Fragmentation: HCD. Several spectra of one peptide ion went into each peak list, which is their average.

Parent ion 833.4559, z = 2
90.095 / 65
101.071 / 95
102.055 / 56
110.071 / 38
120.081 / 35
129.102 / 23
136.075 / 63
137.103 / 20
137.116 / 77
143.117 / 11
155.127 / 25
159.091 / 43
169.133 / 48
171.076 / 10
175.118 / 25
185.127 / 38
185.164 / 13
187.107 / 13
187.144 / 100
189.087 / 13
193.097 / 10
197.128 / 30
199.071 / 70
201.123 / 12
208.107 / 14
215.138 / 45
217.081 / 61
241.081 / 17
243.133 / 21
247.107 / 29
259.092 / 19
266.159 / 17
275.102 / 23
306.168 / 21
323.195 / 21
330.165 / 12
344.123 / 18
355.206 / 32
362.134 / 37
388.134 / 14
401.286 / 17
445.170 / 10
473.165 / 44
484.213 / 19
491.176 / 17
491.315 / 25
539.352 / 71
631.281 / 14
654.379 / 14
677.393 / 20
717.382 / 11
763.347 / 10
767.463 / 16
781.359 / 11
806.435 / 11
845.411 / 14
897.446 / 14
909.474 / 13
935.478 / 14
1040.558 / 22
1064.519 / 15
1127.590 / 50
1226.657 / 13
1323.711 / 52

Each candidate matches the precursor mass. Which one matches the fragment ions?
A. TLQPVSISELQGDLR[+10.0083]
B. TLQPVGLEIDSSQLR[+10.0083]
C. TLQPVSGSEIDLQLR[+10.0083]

C, sequence TLQPVSGSEIDLQLR[+10.0083].

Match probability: 99%
Ion assignments:
  187.144 a2
  101.071 Q immonium
  539.352 y4
  102.055 E immonium
  1323.711 y12
  215.138 b2
  185.127 y1
  197.128 b2-H2O
  1040.558 y9
  767.463 y6
  654.379 y5
  1226.657 y11
  330.165 int. SEI
  717.382 y13-H2O++